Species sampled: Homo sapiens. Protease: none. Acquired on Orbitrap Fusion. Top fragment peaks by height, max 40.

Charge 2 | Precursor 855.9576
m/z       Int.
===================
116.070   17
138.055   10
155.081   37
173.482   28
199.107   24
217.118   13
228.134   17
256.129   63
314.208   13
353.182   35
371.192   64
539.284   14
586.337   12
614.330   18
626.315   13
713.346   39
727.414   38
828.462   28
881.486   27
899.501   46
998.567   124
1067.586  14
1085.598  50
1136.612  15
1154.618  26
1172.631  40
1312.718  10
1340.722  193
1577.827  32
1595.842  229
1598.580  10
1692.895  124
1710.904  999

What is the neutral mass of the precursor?
1709.901 Da. Working: subtract the proton mass 1.00728 from the m/z, then multiply by 2.

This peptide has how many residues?
Residue count: 17.

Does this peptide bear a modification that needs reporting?
No, none to report.

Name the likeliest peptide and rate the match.
SLLYHLTAVSSPAPGTP 0.99

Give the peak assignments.
ion	m/z
y1	116.07
int PG	155.08
y2-H2O	199.11
y2	217.12
y3-H2O	256.13
b3	314.21
y4-H2O	353.18
y4	371.19
y6	539.28
a5	586.34
b5	614.33
y7	626.32
y8	713.35
b6	727.41
b7	828.46
b8-H2O	881.49
b8	899.50
b9	998.57
b10-H2O	1067.59
b10	1085.60
b11-H2O	1154.62
b11	1172.63
a13	1312.72
b13	1340.72
b16-H2O	1577.83
b16	1595.84
prec	1710.90

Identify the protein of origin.
IgG receptor FcRn large subunit p51 (FCGRT, P55899), residues 29 to 45.

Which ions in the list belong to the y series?
y1, y2, y4, y6, y7 and y8.